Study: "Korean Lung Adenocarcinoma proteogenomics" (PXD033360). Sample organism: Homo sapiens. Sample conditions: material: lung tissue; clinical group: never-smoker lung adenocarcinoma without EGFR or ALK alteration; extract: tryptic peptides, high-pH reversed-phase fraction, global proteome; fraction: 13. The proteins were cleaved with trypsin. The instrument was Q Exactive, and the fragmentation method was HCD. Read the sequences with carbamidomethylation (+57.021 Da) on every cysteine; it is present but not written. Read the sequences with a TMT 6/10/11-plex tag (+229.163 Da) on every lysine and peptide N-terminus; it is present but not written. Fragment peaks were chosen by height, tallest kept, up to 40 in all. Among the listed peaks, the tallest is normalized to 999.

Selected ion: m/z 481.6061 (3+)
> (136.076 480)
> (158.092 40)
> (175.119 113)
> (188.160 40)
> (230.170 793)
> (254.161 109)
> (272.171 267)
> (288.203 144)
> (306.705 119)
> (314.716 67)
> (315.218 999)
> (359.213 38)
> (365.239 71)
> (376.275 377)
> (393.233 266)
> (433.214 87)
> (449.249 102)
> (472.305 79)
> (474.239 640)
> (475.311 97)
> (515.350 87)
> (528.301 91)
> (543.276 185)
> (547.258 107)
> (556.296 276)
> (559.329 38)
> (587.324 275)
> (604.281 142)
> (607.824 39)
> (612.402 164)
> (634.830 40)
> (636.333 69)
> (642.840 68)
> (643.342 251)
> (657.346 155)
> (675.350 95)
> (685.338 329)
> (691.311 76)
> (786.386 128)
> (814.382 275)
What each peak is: 136.08 is imm. Y, 230.17 is intact tag, 254.16 is internal PR, 306.71 is y3-NH3^2+, 315.22 is y3^2+, 365.24 is a1, 376.28 is y1, 393.23 is b1, 515.35 is y2-NH3, 528.30 is a2, 556.30 is b2, 612.40 is y3-NH3, 657.35 is a3, 685.34 is b3, 786.39 is a4, 814.38 is b4
Proposed sequence: YYEEPRK
Conf.: 95%
PTMs: only the fixed ones; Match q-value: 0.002; Order taken from the database: P5-R6